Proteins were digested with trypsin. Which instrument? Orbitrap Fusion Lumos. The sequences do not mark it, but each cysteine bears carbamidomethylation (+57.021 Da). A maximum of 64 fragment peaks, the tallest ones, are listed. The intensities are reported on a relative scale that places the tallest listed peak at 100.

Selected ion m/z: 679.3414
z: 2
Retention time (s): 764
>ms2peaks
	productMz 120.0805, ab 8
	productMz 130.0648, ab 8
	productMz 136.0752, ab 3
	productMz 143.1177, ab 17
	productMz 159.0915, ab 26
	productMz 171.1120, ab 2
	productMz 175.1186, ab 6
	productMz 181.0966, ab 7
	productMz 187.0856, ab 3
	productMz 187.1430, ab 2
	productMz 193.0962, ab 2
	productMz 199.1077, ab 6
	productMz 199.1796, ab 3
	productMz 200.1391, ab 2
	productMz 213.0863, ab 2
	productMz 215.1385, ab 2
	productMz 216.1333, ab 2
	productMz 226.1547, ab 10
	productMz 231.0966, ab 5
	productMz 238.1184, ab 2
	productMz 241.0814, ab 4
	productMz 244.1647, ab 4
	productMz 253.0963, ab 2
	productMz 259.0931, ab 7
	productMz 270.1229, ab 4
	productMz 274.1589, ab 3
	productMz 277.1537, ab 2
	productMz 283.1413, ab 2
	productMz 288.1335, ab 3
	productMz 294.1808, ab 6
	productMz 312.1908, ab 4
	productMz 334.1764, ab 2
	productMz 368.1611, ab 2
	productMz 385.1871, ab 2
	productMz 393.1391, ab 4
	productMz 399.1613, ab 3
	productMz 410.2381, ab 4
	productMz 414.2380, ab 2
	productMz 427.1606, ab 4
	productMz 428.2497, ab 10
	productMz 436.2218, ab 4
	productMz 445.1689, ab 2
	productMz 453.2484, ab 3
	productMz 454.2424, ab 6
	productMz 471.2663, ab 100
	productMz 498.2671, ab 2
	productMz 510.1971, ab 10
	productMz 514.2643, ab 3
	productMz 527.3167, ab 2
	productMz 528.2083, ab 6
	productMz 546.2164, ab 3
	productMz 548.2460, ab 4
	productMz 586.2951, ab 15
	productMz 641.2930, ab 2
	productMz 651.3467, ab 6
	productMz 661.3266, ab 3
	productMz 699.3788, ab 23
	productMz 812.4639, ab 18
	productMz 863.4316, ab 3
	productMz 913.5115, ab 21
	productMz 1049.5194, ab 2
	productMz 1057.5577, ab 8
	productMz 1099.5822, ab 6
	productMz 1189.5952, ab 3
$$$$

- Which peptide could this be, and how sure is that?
  1) EEWTLLDPAQR [99%]

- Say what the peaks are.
  y4 at 471.2663, immonium W at 159.0915, y6 at 699.3788, y8 at 913.5115, y7 at 812.4639, y5 at 586.2951, b2 at 259.0931, b4-H2O at 528.2083, y9 at 1099.5822, y4-NH3 at 454.2424, y1 at 175.1186, a2 at 231.0966, b2-H2O at 241.0814, WT-H2O internal at 270.1229, b3-H2O at 427.1606, WT internal at 288.1335, b4 at 546.2164, TL internal at 215.1385, b3 at 445.1689, DP internal at 213.0863, TL-CO internal at 187.1430, b5-H2O at 641.2930

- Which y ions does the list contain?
  y1, y4, y5, y6, y7, y8 and y9.

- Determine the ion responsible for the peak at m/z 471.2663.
  The ion y4 accounts for m/z 471.2663: the last 4 residues (PAQR), charge 1+.